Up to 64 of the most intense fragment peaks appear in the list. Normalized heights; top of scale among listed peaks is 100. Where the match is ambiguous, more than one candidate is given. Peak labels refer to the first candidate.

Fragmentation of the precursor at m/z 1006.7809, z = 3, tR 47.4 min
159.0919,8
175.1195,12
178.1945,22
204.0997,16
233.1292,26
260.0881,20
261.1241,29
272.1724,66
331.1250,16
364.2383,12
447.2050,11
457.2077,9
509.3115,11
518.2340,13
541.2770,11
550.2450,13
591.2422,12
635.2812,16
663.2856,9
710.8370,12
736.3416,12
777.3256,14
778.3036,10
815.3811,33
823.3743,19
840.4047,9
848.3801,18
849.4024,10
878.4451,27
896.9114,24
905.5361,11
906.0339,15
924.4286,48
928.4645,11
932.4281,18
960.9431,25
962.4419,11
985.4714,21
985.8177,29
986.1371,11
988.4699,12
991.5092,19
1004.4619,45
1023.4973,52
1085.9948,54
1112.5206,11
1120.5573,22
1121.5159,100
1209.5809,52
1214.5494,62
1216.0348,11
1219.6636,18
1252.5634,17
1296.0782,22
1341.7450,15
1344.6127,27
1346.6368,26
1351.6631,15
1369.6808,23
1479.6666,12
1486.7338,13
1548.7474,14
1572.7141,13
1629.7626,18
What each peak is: 175.12 -> y1 | 550.25 -> y5 | 736.34 -> y7 | 823.37 -> y8 | 924.43 -> y9 | 1023.50 -> y10 | 1209.58 -> y11 | 1346.64 -> y12 | 1572.71 -> y14 | 1629.76 -> y15 | 815.38 -> y15(2+) | 896.91 -> y16(2+) | 932.43 -> y17(2+) | 960.94 -> y18(2+) | 1004.46 -> y19(2+) | 1085.99 -> y20(2+) | 1121.52 -> y21(2+) | 1214.55 -> y22(2+) | 1296.08 -> y23(2+) | 1344.61 -> y24(2+) | 331.13 -> b4 | 591.24 -> b6 | 777.33 -> b7 | 1112.52 -> y21-18(2+) | 233.13 -> internal-PY-28 | 260.09 -> internal-SGD | 261.12 -> internal-PY | 447.21 -> internal-PYW | 159.09 -> imm W
Proposed peptides:
  ASGDPYWAYSGAYGPEHWVTSSVSC[+71.0371]GGR, 70%

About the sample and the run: The specimen is from Homo sapiens. Experimental condition: strain: HEK-293T; material: cells; genotype: Flag empty vector; treatment: anti-Flag immunoprecipitation; time: 48 h after transfection; extract: Flag M2-agarose pull-down, SDS-PAGE. The peptides result from digestion with trypsin. The measurements used Orbitrap Fusion Lumos as the mass spectrometer and HCD for fragmentation.